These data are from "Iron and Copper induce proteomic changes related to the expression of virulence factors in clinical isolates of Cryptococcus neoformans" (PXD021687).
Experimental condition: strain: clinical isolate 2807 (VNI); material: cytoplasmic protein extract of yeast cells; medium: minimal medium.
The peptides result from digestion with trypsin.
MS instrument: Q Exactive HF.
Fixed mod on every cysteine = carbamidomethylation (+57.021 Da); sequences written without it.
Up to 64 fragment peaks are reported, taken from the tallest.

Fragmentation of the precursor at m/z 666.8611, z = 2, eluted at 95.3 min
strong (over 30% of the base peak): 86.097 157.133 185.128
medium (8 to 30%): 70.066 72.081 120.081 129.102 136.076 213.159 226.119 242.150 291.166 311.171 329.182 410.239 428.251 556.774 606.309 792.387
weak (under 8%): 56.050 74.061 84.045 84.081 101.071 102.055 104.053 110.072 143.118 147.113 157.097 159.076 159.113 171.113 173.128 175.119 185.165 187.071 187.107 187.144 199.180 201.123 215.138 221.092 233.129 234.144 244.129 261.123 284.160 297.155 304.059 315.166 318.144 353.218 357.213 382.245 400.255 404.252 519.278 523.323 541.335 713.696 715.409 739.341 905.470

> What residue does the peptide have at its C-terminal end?
Lysine [K].

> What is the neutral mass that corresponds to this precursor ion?
1331.708 Da, from (m/z − 1.00728) × 2.

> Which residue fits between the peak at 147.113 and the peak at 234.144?
The observed gap, 87.031, agrees with the residue mass of serine (S), 87.032.

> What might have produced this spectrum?
AIGSVLWSDIGSK, very high, 99%

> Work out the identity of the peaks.
* 72.08 = immonium V
* 84.08 = immonium K-NH3
* 86.10 = immonium L/I
* 129.10 = y1-H2O
* 143.12 = internal IG-CO
* 147.11 = y1
* 157.13 = a2
* 159.11 = internal SV-CO
* 171.11 = internal IG
* 185.13 = b2
* 185.17 = internal VL-CO
* 187.11 = internal SV
* 213.16 = internal VL
* 226.12 = internal GSV-H2O
* 234.14 = y2
* 242.15 = b3
* 244.13 = internal GSV
* 291.17 = y3
* 311.17 = b4-H2O
* 329.18 = b4
* 357.21 = internal IGSV
* 400.26 = a5
* 404.25 = y4
* 410.24 = b5-H2O
* 428.25 = b5
* 519.28 = y5
* 523.32 = b6-H2O
* 541.34 = b6
* 606.31 = y6
* 792.39 = y7
* 905.47 = y8

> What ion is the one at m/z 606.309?
m/z 606.309 = y6; the last 6 residues (SDIGSK), charge 1+.